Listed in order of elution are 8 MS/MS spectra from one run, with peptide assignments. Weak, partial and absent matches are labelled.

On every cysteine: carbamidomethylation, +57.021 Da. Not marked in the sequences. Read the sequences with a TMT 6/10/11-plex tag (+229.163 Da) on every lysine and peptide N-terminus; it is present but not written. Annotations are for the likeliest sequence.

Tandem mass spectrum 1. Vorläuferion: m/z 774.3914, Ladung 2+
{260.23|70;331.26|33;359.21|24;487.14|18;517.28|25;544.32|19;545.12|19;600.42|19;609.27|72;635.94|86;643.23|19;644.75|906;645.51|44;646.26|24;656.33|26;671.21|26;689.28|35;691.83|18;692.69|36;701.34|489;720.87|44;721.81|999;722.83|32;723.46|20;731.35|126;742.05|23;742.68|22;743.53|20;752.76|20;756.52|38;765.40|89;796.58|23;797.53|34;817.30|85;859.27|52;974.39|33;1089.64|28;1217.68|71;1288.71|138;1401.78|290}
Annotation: y2 +LQ = 260.23, y6 = 689.28, y7 +Q = 817.30, b1 +E = 359.21, b3 +GT = 517.28, b5 +TI = 731.35, b7 +QD = 974.39, b8 +D = 1089.64, b9 +Q = 1217.68, b10 +A = 1288.71, b11 +L = 1401.78, b4-H2O = 600.42, p-H2O^2 = 765.40
Assignment: EGTTIQDDQALQ, 99%
Chemical formula: C61[13C]4H107N16[15N]O26
Calculated monoisotopic mass: 1546.7678 Da
Error: +0.3 ppm
Explained intensity: 25%
Bonds covered: 9 of 11
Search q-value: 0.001
Protein: Narbonolide/10-deoxymethynolide synthase PikA1 (PAPYR_8948, A0ABQ8U9J5)
Measured neutral mass: 1546.768 Da

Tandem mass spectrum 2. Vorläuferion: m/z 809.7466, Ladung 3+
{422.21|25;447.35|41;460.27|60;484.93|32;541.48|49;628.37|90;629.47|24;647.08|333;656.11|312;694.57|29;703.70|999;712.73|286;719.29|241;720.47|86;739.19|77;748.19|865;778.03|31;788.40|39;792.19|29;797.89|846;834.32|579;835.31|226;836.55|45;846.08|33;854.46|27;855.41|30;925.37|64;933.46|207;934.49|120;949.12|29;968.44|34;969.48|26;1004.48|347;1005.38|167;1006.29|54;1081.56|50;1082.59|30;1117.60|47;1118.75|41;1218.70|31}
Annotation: y3 +CSR = 422.21, y6 +PAE = 719.29, y7 +D = 834.32, y8 +V = 933.46, y9 +A = 1004.48, y10 +I = 1117.60, y11 +T = 1218.70, b2 +MV = 460.27, b4 +PA = 628.37, b6 +PE = 854.46, b8 +GG = 968.44, b9 +L = 1081.56, b11^2 +QT = 656.11, b12^2 +I = 712.73, b13^2 +A = 748.19, b14^2 +V = 797.89, b11-H2O^2 = 647.08, b12-H2O^2 = 703.70, b14-H2O^2 = 788.40, b15-H2O^2 = 846.08, b4 iso1 = 629.47, y6 iso1 = 720.47, y7 iso1 = 835.31, y8 iso1 = 934.49, b8 iso1 = 969.48, y9 iso1 = 1005.38, b9 iso1 = 1082.59, y10 iso1 = 1118.75
Assignment: MVPAPEGGLQTIAVDPAECSR, 99%
Chemical formula: C100[13C]4H172N27[15N]O34S2
Calculated monoisotopic mass: 2426.2137 Da
Error: +1.8 ppm
Explained intensity: 92%
Bonds covered: 12 of 20
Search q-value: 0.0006
Protein: Phosphoenolpyruvate synthase (PAPYR_1266, A0ABQ8UWG6)
Measured neutral mass: 2426.218 Da

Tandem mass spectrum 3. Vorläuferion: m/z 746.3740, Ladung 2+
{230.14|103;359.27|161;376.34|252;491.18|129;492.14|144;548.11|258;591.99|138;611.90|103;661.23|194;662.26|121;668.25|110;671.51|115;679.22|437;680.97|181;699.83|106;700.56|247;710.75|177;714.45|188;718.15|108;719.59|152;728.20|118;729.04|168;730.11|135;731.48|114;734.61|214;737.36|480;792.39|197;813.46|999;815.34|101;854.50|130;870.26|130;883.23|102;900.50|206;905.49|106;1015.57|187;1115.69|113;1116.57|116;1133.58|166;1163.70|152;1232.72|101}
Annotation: y6 = 679.22, y7 +I = 792.39, y8 +I = 905.49, y10 +PM = 1133.58, b1 +E = 359.27, b4 +PMI = 700.56, b5 +I = 813.46, b6 +S = 900.50, b7 +N(+0.98) = 1015.57, b9 +CG = 1232.72, y10-NH3 = 1116.57, p-H2O^2 = 737.36
Assignment: EPMIISN(+0.98)CGQL, 95%
Chemical formula: C60[13C]4H107N14[15N]O21S2
Calculated monoisotopic mass: 1490.7312 Da
Error: +1.5 ppm
Explained intensity: 46%
Bonds covered: 7 of 10
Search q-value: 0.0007
Protein: Peptidyl-prolyl cis-trans isomerase (PAPYR_35, A0ABQ8UZP7)
Measured neutral mass: 1490.733 Da

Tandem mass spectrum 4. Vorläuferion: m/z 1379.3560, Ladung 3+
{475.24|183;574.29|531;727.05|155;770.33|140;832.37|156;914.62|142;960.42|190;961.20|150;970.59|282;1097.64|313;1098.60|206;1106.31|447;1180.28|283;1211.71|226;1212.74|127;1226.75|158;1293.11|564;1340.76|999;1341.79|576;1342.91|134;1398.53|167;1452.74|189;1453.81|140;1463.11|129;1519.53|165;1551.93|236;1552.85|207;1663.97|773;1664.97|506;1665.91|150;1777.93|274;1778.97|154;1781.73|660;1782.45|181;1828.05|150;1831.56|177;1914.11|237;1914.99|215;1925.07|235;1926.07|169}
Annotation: y7 = 832.37, y10 +HGA = 1097.64, y11 +E = 1226.75, y13 +PE = 1452.74, y13^2 = 727.05, y16 +YPN(+0.98) = 1828.05, y16^2 = 914.62, y20^2 = 1106.31, y21^2 +F = 1180.28, y23^2 +PE = 1293.11, y25^2 +PN = 1398.53, y26^2 +E = 1463.11, y32^2 = 1781.73, y33^2 +V = 1831.56, b2 +NM = 475.24, b3 +V = 574.29, b7 = 970.59, b9 +QI = 1211.71, b10 +E = 1340.76, b12 +PN = 1551.93, b14 +PE = 1777.93, b15 +F = 1925.07, b9 iso1 = 1212.74, b10 iso1 = 1341.79, y13 iso1 = 1453.81, b12 iso1 = 1552.85, b14 iso1 = 1778.97, b15 iso1 = 1926.07
Assignment: NMVPVAEQIEPNPEFPTVSYPN(+0.98)PEEHGALTLAMQR, 75% / NMVPVAEQIEPNPEFPTVSYPNPEEHGALTLAMQR as its M+1 isotope, 15%
The extra dalton could be deamidation or an isotope peak.
Protein: Phosphoglucomutase (PAPYR_2084, A0ABQ8UQT0)
Measured neutral mass: 4135.046 Da

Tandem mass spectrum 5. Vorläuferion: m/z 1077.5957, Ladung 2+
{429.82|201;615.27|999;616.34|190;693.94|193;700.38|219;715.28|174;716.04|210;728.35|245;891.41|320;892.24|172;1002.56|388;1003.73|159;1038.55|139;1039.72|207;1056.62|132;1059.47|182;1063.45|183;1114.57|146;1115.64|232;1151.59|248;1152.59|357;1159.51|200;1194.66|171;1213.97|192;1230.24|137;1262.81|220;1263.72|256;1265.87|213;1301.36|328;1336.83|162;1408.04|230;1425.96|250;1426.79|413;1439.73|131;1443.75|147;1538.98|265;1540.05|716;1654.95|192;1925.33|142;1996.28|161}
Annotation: y6 = 715.28, y9 +TGE = 1002.56, y10 +I = 1115.64, y11 +F = 1262.81, y12 +Y = 1425.96, y13 +I = 1538.98, b4 = 615.27, b5 +I = 728.35, b6 +Y = 891.41, b7 +F = 1038.55, b8 +I = 1151.59, a5 = 700.38, b4 iso1 = 616.34, b6 iso1 = 892.24, y9 iso1 = 1003.73
Assignment: AQADIYFITGESVQLLR as its M+1 isotope, 90%
Chemical formula: C95[13C]4H158N23[15N]O29
Calculated monoisotopic mass: 2152.1731 Da
Explained intensity: 43%
Bonds covered: 6 of 16
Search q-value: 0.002
Protein: Endoplasmin (PAPYR_2601, A0ABQ8UPP2)
Measured neutral mass: 2153.177 Da (M+1 peak)

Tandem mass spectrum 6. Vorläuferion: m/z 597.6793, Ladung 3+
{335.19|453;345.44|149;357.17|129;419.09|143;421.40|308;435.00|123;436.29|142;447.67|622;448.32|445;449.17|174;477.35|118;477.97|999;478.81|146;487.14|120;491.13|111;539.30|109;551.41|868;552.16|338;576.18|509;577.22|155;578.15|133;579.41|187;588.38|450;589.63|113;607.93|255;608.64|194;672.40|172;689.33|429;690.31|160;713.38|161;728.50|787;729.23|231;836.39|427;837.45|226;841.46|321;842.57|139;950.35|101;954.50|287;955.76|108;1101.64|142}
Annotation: y2 +CR = 335.19, y3 +L = 448.32, y4 +Q = 576.18, y5 +I = 689.33, y5^2 = 345.44, y6 +F = 836.39, y6^2 = 419.09, y8^2 +QL = 539.30, b2 +QE = 487.14, b4 +LL = 713.38, b4^2 = 357.17, b5 +Q = 841.46, b5^2 = 421.40, b6 +L = 954.50, b6^2 = 477.97, b7 +F = 1101.64, b7^2 = 551.41, b8^2 +I = 607.93, b10^2 +QL = 728.50, y3 iso1 = 449.17, y4 iso1 = 577.22, y5 iso1 = 690.31, y6 iso1 = 837.45, b5 iso1 = 842.57
Assignment: QELLQLFIQLCR as its M+1 isotope, 99%
Chemical formula: C78[13C]4H137N20[15N]O21S
Calculated monoisotopic mass: 1789.0123 Da
Explained intensity: 71%
Bonds covered: 8 of 11
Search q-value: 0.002
Protein: Serine/threonine-protein phosphatase 2A 65 kDa regulatory subunit A beta (PAPYR_3835, A0ABQ8ULQ0)
Measured neutral mass: 1790.016 Da (M+1 peak)

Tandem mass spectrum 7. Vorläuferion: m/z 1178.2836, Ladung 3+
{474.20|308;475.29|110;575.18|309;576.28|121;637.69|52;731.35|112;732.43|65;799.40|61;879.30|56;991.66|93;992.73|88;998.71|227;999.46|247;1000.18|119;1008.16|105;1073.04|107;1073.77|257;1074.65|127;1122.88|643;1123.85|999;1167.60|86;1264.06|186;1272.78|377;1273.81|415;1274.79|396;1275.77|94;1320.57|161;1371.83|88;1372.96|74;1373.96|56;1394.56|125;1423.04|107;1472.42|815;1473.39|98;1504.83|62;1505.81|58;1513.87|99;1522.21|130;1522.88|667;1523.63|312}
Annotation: y4 = 474.20, y5 +T = 575.18, y7 +GV = 731.35, y9 +LF = 991.66, y12 +PAI = 1272.78, y13 +V = 1371.83, y29^2 = 1523.63, b7-H2O = 879.30, y4 iso1 = 475.29, y5 iso1 = 576.28, y7 iso1 = 732.43, y13 iso1 = 1372.96
Assignment: GAQILNAEQGGGQCVETAM(+15.99)VPAILFGVTPAMR as its M+1 isotope, 50%
Measured neutral mass: 3531.829 Da (M+1 peak)

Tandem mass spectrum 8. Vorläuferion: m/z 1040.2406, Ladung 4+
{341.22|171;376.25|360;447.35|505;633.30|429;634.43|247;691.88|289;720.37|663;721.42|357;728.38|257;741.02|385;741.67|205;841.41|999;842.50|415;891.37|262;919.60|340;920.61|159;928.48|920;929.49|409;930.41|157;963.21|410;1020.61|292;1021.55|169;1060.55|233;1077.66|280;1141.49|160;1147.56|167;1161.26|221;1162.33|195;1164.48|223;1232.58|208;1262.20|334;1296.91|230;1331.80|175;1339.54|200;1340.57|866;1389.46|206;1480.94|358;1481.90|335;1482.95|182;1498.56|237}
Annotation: y1 +K = 376.25, y2 +A = 447.35, y3 +W = 633.30, y4 +S = 720.37, y8 = 1164.48, y14^2 = 891.37, y15^2 +G = 919.60, y16^2 +S = 963.21, y17^2 +D = 1020.61, y22^2 = 1339.54, y23^2 +V = 1389.46, b5 = 728.38, b6 +L = 841.41, b7 +S = 928.48, b12^2 = 741.02, b19^2 = 1161.26, y8-NH3 = 1147.56, y4 iso1 = 721.42, b6 iso1 = 842.50, b7 iso1 = 929.49
Assignment: CPAGLLSPQDLVSCDYLDSGCN(+0.98)GGNLGNSWSWAK, 55% / CPAGLLSPQDLVSCDYLDSGCNGGN(+0.98)LGNSWSWAK, 10% / CPAGLLSPQ(+0.98)DLVSCDYLDSGCNGGNLGNSWSWAK, 5%
The site of the modification is ambiguous.
Measured neutral mass: 4156.933 Da

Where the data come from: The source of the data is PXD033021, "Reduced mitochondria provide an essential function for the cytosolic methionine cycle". Sample organism: Paratrimastix pyriformis. The sample: material: cells; tmt channels: differential centrifugation subcellular fractions (LOPIT). Digestion enzyme: trypsin. Instrument = Orbitrap Fusion; fragmentation = CID. MS2 resolution: low (0.5 m/z tolerance).